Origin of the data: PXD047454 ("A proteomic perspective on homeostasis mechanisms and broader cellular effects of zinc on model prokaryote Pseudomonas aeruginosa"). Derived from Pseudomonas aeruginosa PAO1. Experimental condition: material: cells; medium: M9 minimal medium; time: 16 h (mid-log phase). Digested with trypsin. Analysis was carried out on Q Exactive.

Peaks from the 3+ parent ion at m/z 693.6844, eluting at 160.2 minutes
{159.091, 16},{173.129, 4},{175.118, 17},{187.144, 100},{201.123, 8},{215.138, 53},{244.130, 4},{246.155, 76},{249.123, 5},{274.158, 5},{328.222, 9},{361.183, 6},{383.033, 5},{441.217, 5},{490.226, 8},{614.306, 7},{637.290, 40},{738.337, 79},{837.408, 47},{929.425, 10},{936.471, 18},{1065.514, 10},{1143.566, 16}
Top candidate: TLIADKDAWEVVTFEDAR
Certainty: secure, 99%
Bond coverage: 11 of 17
Protein match: UDP-3-O-acyl-N-acetylglucosamine deacetylase (lpxC, P47205)
Residues: 273-290
Explained peaks: y1 +R 175.118, y2 +A 246.155, y3 +D 361.183, y4 +E 490.226, y5 +F 637.290, y6 +T 738.337, y7 +V 837.408, y8 +V 936.471, y9 +E 1065.514, b2 +TL 215.138, b3 +I 328.222, b10 1143.566, a2 187.144, int. VT-CO 173.129, int. VT 201.123, int. DK 244.130, int. TF 249.123, immonium W 159.091